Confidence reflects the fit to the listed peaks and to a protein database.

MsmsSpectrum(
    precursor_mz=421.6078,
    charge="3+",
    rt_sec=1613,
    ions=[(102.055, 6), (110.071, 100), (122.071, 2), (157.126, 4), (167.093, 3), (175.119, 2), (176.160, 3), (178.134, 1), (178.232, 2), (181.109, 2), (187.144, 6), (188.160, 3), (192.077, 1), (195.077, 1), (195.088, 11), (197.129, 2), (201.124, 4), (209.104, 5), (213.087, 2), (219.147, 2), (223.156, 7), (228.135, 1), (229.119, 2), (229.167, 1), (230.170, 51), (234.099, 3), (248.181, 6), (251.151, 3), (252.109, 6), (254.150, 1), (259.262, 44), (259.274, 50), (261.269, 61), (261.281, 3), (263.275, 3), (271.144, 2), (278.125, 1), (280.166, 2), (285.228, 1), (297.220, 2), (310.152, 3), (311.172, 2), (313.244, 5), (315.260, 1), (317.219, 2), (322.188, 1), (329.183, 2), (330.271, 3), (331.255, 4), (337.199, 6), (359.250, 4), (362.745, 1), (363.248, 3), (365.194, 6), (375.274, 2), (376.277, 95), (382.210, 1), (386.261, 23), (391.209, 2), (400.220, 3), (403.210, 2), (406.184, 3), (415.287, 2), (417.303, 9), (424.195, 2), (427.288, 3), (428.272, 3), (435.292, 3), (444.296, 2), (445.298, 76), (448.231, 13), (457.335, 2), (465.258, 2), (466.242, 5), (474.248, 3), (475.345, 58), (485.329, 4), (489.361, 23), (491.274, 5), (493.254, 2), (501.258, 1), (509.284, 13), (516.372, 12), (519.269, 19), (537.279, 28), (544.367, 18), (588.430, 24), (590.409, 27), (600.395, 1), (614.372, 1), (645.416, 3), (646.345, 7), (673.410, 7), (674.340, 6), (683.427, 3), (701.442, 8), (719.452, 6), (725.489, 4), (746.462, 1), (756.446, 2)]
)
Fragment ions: 376.28 y1 +K[TMT6plex], 489.36 y2 +I, 590.41 y3 +T, 719.45 y4 +E, 445.30 b2 +SK[TMT6plex], 223.16 b2++, 544.37 b3 +V, 673.41 b4 +E, 359.25 y1-NH3, 701.44 y4-H2O, 427.29 b2-H2O, 428.27 b2-NH3, 756.45 b5-H2O, 417.30 a2, 516.37 a3, 645.42 a4, 102.06 immonium E, 230.17 cleaved tag
Proposed sequence: SK[TMT6plex]VETIK[TMT6plex], probable
Chemical formula: C51[13C]8H105N11[15N]2O16 | Theoretical neutral mass: 1261.8011 Da | Error: +0.3 ppm | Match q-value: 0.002 | Taxon: Bacillus subtilis | Observed mass: 1261.802 Da

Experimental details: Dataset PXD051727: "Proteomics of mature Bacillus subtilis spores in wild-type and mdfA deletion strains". Species of origin: Bacillus subtilis PY79. Conditions of this sample: strain: PY79; material: mature spores; extract: high pH reversed-phase peptide fraction; fraction: 4. The digesting enzyme was trypsin. These spectra were measured on Orbitrap Fusion.